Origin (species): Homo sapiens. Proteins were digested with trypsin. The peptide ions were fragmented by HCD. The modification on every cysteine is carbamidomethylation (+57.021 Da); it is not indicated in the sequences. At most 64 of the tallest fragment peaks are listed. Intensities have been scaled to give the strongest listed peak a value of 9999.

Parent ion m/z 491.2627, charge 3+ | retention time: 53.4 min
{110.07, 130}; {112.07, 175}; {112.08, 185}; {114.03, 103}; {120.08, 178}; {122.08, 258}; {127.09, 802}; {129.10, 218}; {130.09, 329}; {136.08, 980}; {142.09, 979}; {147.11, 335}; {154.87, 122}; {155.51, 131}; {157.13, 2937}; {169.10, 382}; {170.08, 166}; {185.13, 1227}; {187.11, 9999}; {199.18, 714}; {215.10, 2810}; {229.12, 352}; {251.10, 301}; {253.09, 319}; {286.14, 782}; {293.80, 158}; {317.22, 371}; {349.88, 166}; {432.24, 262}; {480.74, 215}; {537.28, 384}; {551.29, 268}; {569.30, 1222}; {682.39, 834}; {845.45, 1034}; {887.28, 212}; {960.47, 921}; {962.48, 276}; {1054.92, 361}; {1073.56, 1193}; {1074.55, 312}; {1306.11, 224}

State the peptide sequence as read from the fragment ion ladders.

Precursor m/z 491.2627, charge 3+, neutral mass 1470.766 Da.

We read the y series from the C-terminus, starting from water plus a proton (19.018):
y1 147.11: +128.09 = K
y3 317.22: +170.11 = a gap that fits A + V, or G + L/I (order open)
y4 432.24: +115.02 = perhaps D
y5 569.30: +137.06 = H
y6 682.39: +113.09 = L/I
y7 845.45: +163.06 = Y
y8 960.47: +115.02 = D
y9 1073.56: +113.09 = L/I
Delta (MH+ - last y): 398.21 = a gap (residues unknown)

With a proton (1.007) as the starting point, the b ladder from the N-terminus reads:
b2 215.10: +214.09 = a gap that fits D + V (order open)
b3 286.14: +71.04 = A

The complement of y 1073.56 lies 113.08 from b 286.14: L/I

Together the steps give <gap 214.09>ALLDYLH<gap 115.02><gap 170.11>K, with each open stretch written as its mass. I and L are not distinguished.

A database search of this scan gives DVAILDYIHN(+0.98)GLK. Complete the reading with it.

The gap of 214.09 is DV, calculated 214.095.
The gap of 115.02 is N(+0.98), calculated 115.027.
The gap of 170.11 is GL, calculated 170.106.
Total: 1470.772 Da calculated, 1470.766 Da from the precursor.

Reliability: 0.99
Peak labels: 187.11 (a2), 157.13 (internal-AI-CO), 215.10 (b2), 185.13 (internal-AI), 569.30 (y5), 1073.56 (y9), 845.45 (y7), 136.08 (imm Y), 960.47 (y8), 682.39 (y6), 286.14 (b3), 537.28 (y9^2+), 317.22 (y3), 229.12 (internal-LD), 147.11 (y1), 130.09 (y1-NH3), 253.09 (internal-HN(+0.98)), 432.24 (y4), 129.10 (y1-H2O), 480.74 (y8^2+), 110.07 (imm H)